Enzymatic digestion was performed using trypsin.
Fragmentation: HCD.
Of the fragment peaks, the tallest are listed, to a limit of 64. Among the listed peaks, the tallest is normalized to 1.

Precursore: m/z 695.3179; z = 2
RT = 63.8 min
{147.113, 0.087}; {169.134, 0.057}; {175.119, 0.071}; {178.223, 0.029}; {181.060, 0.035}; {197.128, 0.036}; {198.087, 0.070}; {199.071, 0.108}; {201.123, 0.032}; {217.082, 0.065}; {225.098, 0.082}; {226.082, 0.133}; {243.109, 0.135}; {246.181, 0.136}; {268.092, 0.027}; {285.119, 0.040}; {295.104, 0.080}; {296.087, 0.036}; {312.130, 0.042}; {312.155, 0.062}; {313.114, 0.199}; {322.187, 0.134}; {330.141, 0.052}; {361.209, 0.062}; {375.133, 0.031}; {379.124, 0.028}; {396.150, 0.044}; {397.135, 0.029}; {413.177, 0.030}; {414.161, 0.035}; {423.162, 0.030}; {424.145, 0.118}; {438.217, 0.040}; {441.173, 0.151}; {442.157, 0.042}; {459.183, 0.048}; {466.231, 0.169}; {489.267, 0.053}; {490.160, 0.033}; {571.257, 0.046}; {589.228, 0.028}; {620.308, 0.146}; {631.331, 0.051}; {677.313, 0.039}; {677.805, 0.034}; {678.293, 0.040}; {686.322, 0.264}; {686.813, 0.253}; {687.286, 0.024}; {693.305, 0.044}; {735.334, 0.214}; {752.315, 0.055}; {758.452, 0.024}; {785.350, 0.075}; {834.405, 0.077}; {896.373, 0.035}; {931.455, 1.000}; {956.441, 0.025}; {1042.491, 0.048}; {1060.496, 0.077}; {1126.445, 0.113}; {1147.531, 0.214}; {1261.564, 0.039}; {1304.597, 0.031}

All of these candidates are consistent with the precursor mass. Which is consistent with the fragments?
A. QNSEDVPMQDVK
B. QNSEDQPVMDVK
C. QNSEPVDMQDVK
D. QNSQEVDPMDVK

QNSEPVDMQDVK (C).

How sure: high, 99%
Ion assignments: y1 147.113, internal PV-CO 169.134, internal PV 197.128, internal SE-H2O 199.071, internal SE 217.082, b2-H2O 225.098, b2-NH3 226.082, b2 243.109, y2 246.181, b3-H2O 312.130, internal PVD 312.155, b3-NH3 313.114, b3 330.141, y3 361.209, internal DMQ 375.133, b4-H2O 441.173, b4-NH3 442.157, b4 459.183, y8²⁺ 466.231, y4 489.267, internal DMQD 490.160, internal PVDMQ 571.257, y5 620.308, y6 735.334, b7-H2O 752.315, y7 834.405, y8 931.455, y9-H2O 1042.491, y9 1060.496, b10-H2O 1126.445, y10 1147.531, y11 1261.564